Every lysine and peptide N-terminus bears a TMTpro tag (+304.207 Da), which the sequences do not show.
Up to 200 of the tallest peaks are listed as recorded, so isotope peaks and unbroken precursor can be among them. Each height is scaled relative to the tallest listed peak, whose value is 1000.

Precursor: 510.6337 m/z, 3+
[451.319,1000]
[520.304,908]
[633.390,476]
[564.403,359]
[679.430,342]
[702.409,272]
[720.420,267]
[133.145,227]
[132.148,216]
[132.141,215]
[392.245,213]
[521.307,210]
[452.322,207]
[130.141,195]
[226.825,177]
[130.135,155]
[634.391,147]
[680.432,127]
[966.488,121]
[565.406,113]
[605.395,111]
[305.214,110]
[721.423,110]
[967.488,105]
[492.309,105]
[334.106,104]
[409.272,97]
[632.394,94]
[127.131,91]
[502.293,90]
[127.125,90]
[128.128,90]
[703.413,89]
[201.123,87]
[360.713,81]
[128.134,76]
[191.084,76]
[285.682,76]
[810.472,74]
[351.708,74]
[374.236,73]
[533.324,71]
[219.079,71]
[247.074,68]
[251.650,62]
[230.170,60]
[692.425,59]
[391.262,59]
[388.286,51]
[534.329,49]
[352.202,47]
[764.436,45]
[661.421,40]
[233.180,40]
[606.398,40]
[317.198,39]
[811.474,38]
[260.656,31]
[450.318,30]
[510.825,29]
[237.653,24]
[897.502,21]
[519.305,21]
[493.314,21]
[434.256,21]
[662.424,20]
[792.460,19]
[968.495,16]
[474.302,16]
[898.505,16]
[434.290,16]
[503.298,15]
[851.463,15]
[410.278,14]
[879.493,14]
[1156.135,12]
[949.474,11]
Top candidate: SQLSMDLK [secure, 99%]
Molecular formula: C54[13C]14H118N12[15N]4O20S
Intensity explained: 85%
Protein match: Glutathione S-transferase family protein (gst, Q6MIC7)
Residues: 120-127
Labelled peaks: 451.319: y1, 564.403: y2, 679.430: y3, 810.472: y4, 897.502: y5, 392.245: b1, 520.304: b2, 633.390: b3, 720.420: b4, 851.463: b5, 966.488: b6, 434.290: y1-NH3, 661.421: y3-H2O, 792.460: y4-H2O, 879.493: y5-H2O, 502.293: b2-H2O, 702.409: b4-H2O, 492.309: a2, 605.395: a3, 692.425: a4, 191.084: internal SM-CO, 201.123: internal LS, 219.079: internal SM, 247.074: internal MD, 334.106: internal SMD, 305.214: cleaved tag, 127.125: reporter, 127.131: reporter, 128.128: reporter, 128.134: reporter, 130.135: reporter, 130.141: reporter, 132.141: reporter, 132.148: reporter, 133.145: reporter, 452.322: y1 isotope, 493.314: a2 isotope, 503.298: b2-H2O isotope, 521.307: b2 isotope, 565.406: y2 isotope, 606.398: a3 isotope, 634.391: b3 isotope, 662.424: y3-H2O isotope, 680.432: y3 isotope, 703.413: b4-H2O isotope, 721.423: b4 isotope, 811.474: y4 isotope, 898.505: y5 isotope, 967.488: b6 isotope, 968.495: b6 2nd isotope

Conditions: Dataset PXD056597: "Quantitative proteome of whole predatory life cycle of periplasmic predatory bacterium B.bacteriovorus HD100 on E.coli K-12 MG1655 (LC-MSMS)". Sample origin: Bdellovibrio bacteriovorus HD100. Recorded for this sample: strain: HD100 and K-12 MG1655; material: cell pellet; genotype: wild type; medium: Ca/HEPES buffer. Peptides were produced with trypsin as the protease. The peptides were measured on Orbitrap Fusion Lumos.